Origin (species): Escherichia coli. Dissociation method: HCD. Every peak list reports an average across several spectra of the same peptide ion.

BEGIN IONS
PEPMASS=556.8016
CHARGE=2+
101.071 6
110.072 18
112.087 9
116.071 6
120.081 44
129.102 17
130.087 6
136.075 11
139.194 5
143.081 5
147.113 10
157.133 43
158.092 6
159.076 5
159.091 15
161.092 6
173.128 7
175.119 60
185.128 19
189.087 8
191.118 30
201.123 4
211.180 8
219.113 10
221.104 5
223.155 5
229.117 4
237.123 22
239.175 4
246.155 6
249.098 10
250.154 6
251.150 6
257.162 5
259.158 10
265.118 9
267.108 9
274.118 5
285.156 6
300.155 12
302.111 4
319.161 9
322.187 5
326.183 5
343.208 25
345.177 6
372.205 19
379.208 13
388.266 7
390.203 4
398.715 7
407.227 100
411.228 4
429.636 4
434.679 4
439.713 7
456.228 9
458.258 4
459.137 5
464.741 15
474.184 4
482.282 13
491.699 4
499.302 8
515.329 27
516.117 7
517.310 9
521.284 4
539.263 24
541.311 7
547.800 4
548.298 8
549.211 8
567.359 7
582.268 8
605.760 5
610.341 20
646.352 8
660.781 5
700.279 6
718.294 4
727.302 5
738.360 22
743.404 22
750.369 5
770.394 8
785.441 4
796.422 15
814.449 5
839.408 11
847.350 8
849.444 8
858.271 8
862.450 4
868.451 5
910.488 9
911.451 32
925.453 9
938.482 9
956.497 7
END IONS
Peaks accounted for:
* 175.119 = y1
* 246.155 = y2
* 343.208 = y3
* 407.227 = y6(2+)
* 464.741 = y7(2+)
* 521.284 = y8(2+)
* 185.128 = b2
* 300.155 = b3
* 770.394 = b6
* 938.482 = b8
* 158.092 = y1-17
* 326.183 = y3-17
* 482.282 = y4-17
* 610.341 = y5-17
* 796.422 = y6-17
* 398.715 = y6-17(2+)
* 911.451 = y7-17
* 456.228 = y7-17(2+)
* 157.133 = a2
* 910.488 = a8
* 547.800 = parent-18(2+)
* 201.123 = int. LD-28
* 229.117 = int. LD
* 274.118 = int. DW-28
* 302.111 = int. DW
* 101.071 = Imm-Q
* 112.087 = Imm-R-17
* 159.091 = Imm-W
Suggested sequence: ALDWQRPAR (confident)
Chemical formula: C49H77N17O13; Theoretical neutral mass: 1111.5887 Da; Backbone bonds with an ion: 6 of 8; From protein: Respiratory nitrate reductase 1 alpha chain (narG, P09152); Residues: 596-604; Species: Escherichia coli